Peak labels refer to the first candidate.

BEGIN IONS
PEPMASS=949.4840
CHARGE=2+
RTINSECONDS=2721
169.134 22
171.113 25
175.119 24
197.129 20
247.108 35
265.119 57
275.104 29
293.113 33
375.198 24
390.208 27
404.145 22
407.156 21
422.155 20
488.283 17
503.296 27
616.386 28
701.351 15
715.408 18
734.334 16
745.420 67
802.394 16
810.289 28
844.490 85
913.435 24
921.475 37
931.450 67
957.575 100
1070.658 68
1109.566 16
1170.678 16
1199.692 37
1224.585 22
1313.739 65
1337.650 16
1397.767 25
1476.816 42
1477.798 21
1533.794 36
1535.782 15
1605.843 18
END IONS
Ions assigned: y1 at 175.119 | y3 at 390.208 | y4 at 503.296 | y5 at 616.386 | y6 at 745.420 | y7 at 844.490 | y8 at 957.575 | y9 at 1070.658 | y10 at 1199.692 | y11 at 1313.739 | y12 at 1476.816 | y13 at 1605.843 | b2 at 293.113 | b3 at 422.155 | b2-H2O at 275.104 | b3-H2O at 404.145 | b6-H2O at 810.289 | a2 at 265.119 | int EYN at 407.156
Rank 1: EYEYNELLVELLTNR (99%)
Mass error: +3.4 ppm; Intensity explained: 61%; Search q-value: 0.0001; Observed mass: 1896.953 Da; Order not fixed by the main ion series: E1-Y2, T13-N14
Probable second peptide in the scan: GLESIDLNNLINIINNK (2+, m/z 949.03): b2 at 171.113 | y3 at 375.198 | y4 at 488.283 | y6 at 715.408 | y12 at 1397.767

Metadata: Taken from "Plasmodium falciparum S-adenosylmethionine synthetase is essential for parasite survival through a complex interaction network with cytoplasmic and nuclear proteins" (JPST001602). Sample details: organism: Plasmodium falciparum; strain: NF54; extract: streptavidin pull-down of biotinylated proteins; method: nanoLC-MS/MS Orbitrap Exploris 480 DDA positive mode. The protease used was trypsin. The fragments were produced by HCD.